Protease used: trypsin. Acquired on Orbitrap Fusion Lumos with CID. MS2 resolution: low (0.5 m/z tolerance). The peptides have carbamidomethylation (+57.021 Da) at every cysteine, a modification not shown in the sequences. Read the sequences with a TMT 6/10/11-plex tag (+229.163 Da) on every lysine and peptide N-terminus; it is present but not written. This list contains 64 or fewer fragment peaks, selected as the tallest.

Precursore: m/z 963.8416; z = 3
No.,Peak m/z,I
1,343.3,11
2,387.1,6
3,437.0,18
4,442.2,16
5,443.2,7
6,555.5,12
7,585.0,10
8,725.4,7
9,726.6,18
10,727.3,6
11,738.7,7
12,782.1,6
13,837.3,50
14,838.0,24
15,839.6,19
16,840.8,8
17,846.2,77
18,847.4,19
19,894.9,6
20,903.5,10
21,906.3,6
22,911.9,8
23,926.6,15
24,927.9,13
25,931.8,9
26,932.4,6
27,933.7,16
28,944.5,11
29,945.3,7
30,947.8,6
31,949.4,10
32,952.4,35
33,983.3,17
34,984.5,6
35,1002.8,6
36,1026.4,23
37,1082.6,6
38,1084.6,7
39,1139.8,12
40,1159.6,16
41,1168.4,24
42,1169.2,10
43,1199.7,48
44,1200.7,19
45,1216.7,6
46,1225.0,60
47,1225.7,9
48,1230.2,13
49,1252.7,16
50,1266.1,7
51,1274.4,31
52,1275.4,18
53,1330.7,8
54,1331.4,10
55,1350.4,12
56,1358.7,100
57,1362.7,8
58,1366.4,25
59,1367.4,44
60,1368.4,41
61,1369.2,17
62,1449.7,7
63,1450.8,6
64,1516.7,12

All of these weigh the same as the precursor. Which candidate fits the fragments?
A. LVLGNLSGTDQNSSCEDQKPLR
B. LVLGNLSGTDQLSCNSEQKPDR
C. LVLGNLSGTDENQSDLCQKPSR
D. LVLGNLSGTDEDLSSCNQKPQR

Final answer: B, LVLGNLSGTDQLSCNSEQKPDR. How many b and y ions match? 19 for A, 23 for B, 18 for C and 19 for D.

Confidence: high
Assignments: 343.3 is b1, 387.1 is y3, 437.0 is y5^2, 442.2 is b2, 443.2 is b2 13C, 555.5 is b3, 725.4 is y10^2, 726.6 is b5, 727.3 is y4-17, 782.1 is y11^2, 839.6 is b6, 840.8 is b6 13C, 846.2 is y12^2, 903.5 is y13^2, 926.6 is b7, 1026.4 is y16^2, 1082.6 is y17^2, 1084.6 is b9, 1139.8 is y18^2, 1168.4 is y19^2, 1199.7 is b10, 1200.7 is b10 13C, 1225.0 is y20^2, 1274.4 is y21^2, 1362.7 is y9, 1449.7 is y10, 1450.8 is y10 13C